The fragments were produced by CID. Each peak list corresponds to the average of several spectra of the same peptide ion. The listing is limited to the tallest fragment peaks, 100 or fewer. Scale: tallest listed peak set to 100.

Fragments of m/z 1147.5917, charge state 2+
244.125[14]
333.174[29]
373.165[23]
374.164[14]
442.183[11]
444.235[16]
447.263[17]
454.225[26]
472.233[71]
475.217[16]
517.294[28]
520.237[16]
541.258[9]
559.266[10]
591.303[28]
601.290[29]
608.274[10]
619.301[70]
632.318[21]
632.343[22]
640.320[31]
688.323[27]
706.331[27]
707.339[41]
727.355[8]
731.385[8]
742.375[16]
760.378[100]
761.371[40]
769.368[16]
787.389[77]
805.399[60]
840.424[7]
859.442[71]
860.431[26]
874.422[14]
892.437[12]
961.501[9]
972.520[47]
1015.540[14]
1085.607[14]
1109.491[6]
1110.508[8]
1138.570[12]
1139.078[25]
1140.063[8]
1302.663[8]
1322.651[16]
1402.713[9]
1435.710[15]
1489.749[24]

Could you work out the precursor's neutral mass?
It comes to 2293.169 Da, via (m/z − 1.00728) × 2.

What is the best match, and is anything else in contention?
1. TGDVVFSVSTDTLLVQDAIGEK (0.99)

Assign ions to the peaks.
333.17 y3 +GEK; 517.29 y5 +AI; 632.32 y6 +D; 760.38 y7 +Q; 859.44 y8 +V; 972.52 y9 +L; 1085.61 y10 +L; 1402.71 y13 +TDT; 1489.75 y14 +S; 961.50 y18(2+); 373.17 b4; 472.23 b5 +V; 619.30 b6 +F; 706.33 b7 +S; 805.40 b8 +V; 892.44 b9 +S; 1322.65 b13; 1435.71 b14 +L; 742.38 y7-H2O; 454.23 b5-H2O; 601.29 b6-H2O; 688.32 b7-H2O; 787.39 b8-H2O; 874.42 b9-H2O; 444.24 a5; 591.30 a6; 1138.57 precursor-H2O(2+); 1139.08 precursor-NH3(2+); 761.37 y7 iso1; 860.43 y8 iso1

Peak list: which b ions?
b4, b5, b6, b7, b8, b9, b13 and b14.

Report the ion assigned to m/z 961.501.
The annotation at m/z 961.501 is y18(2+), which stands for the last 18 residues (VFSVSTDTLLVQDAIGEK), charge 2+.